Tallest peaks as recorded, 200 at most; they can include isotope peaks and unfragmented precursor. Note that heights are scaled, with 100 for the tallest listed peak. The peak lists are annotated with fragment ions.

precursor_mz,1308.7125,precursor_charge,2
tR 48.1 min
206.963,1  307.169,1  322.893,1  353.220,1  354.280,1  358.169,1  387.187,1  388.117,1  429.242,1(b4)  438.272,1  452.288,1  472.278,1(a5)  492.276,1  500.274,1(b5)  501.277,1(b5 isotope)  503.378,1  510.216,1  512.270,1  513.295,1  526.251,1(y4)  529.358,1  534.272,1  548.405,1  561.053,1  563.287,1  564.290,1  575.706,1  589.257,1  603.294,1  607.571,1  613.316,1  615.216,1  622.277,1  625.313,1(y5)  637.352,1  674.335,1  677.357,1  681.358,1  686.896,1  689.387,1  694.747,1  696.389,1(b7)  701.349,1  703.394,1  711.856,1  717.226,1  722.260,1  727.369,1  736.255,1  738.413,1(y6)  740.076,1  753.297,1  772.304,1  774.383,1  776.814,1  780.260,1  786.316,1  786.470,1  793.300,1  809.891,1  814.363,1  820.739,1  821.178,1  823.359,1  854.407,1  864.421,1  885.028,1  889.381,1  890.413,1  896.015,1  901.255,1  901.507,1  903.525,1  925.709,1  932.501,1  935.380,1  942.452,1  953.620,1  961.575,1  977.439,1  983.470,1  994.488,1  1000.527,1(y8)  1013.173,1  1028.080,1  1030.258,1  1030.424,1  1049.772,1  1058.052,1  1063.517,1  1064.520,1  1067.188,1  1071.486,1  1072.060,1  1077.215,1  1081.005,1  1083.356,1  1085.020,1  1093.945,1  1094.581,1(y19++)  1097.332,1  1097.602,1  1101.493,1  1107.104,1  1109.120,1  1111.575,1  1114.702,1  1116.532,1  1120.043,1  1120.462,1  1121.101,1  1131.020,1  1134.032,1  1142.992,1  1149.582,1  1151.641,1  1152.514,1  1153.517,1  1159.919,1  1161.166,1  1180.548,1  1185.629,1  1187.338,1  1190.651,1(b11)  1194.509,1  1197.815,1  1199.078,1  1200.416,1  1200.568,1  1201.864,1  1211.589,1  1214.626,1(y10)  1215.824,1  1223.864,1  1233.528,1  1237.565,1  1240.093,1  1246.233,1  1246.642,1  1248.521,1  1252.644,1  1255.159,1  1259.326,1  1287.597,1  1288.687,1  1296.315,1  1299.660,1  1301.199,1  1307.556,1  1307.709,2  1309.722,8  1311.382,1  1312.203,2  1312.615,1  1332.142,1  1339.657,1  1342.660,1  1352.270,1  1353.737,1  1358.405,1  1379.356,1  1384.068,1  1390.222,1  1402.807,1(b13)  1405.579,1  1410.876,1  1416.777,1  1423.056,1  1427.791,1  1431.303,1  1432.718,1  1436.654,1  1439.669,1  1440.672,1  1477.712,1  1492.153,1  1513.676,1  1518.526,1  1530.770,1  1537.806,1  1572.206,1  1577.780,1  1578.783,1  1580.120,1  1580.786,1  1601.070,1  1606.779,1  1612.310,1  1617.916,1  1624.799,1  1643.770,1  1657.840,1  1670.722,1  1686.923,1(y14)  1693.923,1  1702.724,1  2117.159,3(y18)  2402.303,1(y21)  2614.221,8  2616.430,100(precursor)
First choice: LTDVAPVSFFLVLDVVYLVYESK
Probability correct: 0.60
Next best: none of these (prob. 0.40)

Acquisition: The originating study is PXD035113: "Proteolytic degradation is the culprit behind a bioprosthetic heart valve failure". The biological material was derived from Homo sapiens. The study asks which factors drive structural valve deterioration of bioprosthetic heart valves fixed with ethylene glycol diglycidyl ether (EGDE) instead of glutaraldehyde. Proteomes of EGDE-treated bioprosthetic valves explanted because of structural valve deterioration were compared with native aortic valves excised for calcific aortic valve disease. Enzyme: trypsin. Instrument of acquisition: maXis.